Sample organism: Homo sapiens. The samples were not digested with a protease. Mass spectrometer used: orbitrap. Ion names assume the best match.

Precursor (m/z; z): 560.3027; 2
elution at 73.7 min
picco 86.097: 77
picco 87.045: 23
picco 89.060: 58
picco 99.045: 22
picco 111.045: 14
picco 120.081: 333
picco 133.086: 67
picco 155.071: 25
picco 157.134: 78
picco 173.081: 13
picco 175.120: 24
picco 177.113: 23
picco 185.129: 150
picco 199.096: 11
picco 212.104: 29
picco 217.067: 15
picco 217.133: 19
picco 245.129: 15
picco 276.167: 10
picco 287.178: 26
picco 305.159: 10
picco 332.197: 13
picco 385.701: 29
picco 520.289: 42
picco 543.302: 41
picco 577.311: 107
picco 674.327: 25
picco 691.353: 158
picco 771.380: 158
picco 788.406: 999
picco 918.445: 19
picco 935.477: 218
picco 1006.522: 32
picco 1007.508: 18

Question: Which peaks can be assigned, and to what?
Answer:
m/z 175.120: y1 +R
m/z 276.167: y2 +T
m/z 520.289: y4 +PF
m/z 577.311: y5 +G
m/z 691.353: y6 +N
m/z 788.406: y7 +P
m/z 935.477: y8 +F
m/z 1006.522: y9 +A
m/z 185.129: b2 +LA
m/z 332.197: b3 +F
m/z 674.327: y6-NH3
m/z 771.380: y7-NH3
m/z 385.701: y7-H2O 2+
m/z 918.445: y8-NH3
m/z 157.134: a2
m/z 212.104: PN internal
m/z 217.133: FP-CO internal
m/z 245.129: FP internal
m/z 86.097: immonium L/I
m/z 120.081: immonium F

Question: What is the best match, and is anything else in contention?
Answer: LAFPNGPFTR
Certainty: near certain